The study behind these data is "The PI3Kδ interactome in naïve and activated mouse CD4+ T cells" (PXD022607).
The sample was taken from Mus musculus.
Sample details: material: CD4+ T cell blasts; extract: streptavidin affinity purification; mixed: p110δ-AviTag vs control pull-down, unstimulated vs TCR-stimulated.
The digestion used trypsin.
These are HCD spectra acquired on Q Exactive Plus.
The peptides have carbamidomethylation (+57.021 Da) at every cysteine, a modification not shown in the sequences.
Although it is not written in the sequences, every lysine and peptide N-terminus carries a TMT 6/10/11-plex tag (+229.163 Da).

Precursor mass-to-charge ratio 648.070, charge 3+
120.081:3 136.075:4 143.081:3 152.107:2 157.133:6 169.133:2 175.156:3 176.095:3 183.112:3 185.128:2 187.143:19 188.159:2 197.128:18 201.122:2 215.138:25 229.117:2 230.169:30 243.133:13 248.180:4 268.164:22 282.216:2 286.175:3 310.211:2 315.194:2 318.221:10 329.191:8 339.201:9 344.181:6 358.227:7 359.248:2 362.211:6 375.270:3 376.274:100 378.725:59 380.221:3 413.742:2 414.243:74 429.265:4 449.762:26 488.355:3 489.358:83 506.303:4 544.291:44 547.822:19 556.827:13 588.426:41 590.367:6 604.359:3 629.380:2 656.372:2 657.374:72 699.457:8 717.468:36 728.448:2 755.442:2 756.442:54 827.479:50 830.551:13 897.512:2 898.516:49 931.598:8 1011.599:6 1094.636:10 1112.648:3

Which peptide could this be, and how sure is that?
QADIVAALTLEVLK
Estimated confidence: 0.99

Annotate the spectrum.
376.274,y1
489.358,y2
657.374,b4
756.442,b5
827.479,b6
898.516,b7
544.291,b3
588.426,y3
717.468,y4
230.169,whole tag
215.138,int. LT
268.164,int. ALT-H2O
187.143,int. LT-CO
197.128,int. LT-H2O
830.551,y5
243.133,int. LE
1094.636,b9-H2O
699.457,y4-H2O
931.598,y6
358.227,b1
344.181,int. TLE
1011.599,b8
157.133,int. AL-CO
429.265,b2
286.175,int. ALT
1112.648,b9
143.081,int. AA
359.248,y1-NH3
201.122,int. DI-CO
728.448,a5
185.128,int. AL
629.380,a4
229.117,int. DI

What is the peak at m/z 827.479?
m/z 827.479 is labelled b6, which refers to the first 6 residues (QADIVA), charge 1+.

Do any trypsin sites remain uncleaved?
The peptide contains none.

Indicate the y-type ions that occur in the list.
y1, y2, y3, y4, y5 and y6.

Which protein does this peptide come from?
Histidine ammonia-lyase (Hal, P35492), residues 329 to 342.